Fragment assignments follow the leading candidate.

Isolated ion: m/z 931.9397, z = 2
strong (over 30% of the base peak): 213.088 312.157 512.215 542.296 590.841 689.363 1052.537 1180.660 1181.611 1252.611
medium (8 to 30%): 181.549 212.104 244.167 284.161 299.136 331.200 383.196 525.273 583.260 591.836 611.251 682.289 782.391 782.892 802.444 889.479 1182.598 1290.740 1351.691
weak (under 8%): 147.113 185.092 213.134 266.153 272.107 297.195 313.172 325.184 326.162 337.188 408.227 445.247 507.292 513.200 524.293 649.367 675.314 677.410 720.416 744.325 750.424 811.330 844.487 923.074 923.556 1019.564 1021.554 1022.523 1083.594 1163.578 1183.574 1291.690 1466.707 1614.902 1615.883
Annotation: y1 147.113, y2 244.167, a3 272.107, internal-PNS 299.136, internal-VPD 312.157, y3 331.200, internal-PDVA 383.196, y4 445.247, y5-H2O 524.293, y5-NH3 525.273, y5 542.296, b6 611.251, b7 682.289, y6 689.363, y14 2+ 782.391, y14 2+ 13C 782.892, y7 802.444, b8 811.330, y8 889.479, y9 1052.537, y10-H2O 1163.578, y11 1252.611, y12 1351.691, y13 1466.707
Putative IDs:
1) C(pyrocam)GVPDVAEYSLFPNSPK (0.70)
Measured neutral mass: 1861.865 Da

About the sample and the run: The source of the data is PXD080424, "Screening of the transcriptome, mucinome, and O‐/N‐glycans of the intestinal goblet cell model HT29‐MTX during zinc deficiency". Source species: Homo sapiens. Proteins were cut into peptides with trypsin. Spectra were recorded on Orbitrap Eclipse using HCD fragmentation.